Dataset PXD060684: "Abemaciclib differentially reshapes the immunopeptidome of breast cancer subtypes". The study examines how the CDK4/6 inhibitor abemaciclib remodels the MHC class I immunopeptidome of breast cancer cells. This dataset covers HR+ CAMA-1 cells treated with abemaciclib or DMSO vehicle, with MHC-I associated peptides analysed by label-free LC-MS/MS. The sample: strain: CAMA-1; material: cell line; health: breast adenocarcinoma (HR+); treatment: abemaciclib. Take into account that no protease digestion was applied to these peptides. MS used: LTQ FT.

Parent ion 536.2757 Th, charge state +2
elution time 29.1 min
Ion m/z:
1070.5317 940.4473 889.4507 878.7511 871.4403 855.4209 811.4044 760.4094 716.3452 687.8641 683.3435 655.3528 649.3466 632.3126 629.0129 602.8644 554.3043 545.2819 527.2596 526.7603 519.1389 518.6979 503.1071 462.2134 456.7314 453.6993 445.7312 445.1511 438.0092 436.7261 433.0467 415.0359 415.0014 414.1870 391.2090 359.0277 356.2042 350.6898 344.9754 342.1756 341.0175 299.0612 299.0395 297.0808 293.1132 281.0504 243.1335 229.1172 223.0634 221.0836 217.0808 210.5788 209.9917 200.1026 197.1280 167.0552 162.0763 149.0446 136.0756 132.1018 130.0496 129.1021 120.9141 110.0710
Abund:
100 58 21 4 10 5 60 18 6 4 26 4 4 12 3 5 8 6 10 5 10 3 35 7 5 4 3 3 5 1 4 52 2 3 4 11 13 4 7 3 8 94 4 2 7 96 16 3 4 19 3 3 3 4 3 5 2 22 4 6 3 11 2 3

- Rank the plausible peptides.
  AQRPTEQEL
Match confidence: very strong
Lower-ranked matches: none

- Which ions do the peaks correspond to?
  [(132.1018, "y1"), (200.1026, "b2"), (243.1335, "y2-H2O"), (342.1756, "b6(2+)"), (356.2042, "b3"), (436.7261, "y7(2+)"), (462.2134, "b8-NH3(2+)"), (554.3043, "b5"), (655.3528, "a6"), (683.3435, "b6"), (716.3452, "y6"), (811.4044, "b7"), (855.4209, "y7-NH3"), (940.4473, "b8")]
Probable co-eluting peptide: RSFPGSKEY, charge 2, m/z 535.77; its peaks: b3 391.2090, b5 545.2819, b6 632.3126, b7 760.4094, b8 889.4507